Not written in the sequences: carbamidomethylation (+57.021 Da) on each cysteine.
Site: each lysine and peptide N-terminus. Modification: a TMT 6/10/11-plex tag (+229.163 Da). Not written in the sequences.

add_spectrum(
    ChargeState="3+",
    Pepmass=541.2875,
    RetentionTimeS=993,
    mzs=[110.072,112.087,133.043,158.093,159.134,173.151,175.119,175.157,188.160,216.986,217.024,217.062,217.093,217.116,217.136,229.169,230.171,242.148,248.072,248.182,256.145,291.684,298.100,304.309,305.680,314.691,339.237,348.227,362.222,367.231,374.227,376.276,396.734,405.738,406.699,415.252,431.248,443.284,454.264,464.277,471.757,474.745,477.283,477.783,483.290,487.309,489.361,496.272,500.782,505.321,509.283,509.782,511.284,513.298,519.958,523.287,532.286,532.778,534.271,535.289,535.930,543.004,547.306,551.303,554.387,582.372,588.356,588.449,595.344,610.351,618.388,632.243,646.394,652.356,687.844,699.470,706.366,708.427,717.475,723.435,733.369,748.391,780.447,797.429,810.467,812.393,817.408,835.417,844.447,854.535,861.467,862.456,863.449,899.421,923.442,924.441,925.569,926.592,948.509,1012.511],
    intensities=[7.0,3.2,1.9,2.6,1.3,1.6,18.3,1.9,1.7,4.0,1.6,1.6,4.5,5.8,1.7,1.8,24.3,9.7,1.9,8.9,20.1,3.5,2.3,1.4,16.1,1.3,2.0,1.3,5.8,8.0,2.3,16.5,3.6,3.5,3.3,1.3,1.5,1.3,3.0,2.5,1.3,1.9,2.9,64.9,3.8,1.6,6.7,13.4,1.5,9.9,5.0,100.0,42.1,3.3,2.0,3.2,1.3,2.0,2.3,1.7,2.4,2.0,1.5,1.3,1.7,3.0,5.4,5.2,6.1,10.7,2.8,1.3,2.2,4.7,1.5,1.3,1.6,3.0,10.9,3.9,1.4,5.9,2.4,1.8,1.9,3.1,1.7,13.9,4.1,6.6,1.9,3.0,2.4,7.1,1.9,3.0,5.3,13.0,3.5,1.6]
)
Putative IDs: {"GSHVLSCM[+15.9949]EK": 0.99}
PTMs: oxidation on M8 | Chemical formula: C62[13C]8H118N16[15N]2O21S2 | Share of listed intensity explained: 36% | Backbone bonds with an ion: 8 of 9 | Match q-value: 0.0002 | Organism: Rattus norvegicus | Precursor neutral mass: 1620.841 Da
Fragment assignments: 110.072 (H immonium) | 133.043 (C(cam) immonium) | 230.171 (intact tag) | 256.145 (b3++) | 305.680 (b4++) | 362.222 (b5++) | 374.227 (b2) | 376.276 (y1) | 396.734 (b6-H2O++) | 405.738 (b6++) | 406.699 (y4++) | 483.290 (a3) | 487.309 (y2-H2O) | 505.321 (y2) | 511.284 (b3) | 519.958 (prec-CH4SO+++) | 535.289 (prec-H2O+++) | 588.356 (y3-CH4SO) | 610.351 (b4) | 652.356 (y3) | 723.435 (b5) | 748.391 (y4-CH4SO) | 810.467 (b6) | 812.393 (y4) | 835.417 (y5-CH4SO) | 899.421 (y5) | 948.509 (y6-CH4SO) | 1012.511 (y6)

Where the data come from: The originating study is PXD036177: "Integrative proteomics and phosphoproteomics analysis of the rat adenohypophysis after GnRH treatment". Organism(s): Rattus norvegicus. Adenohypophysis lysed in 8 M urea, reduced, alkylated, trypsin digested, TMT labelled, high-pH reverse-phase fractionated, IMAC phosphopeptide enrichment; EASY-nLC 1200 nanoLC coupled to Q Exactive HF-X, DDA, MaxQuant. Experimental condition: material: adenohypophysis; multiplexed conditions: negative control and GnRH (gonadorelin) treated. Digestion enzyme: trypsin. The spectra were recorded with HCD fragmentation.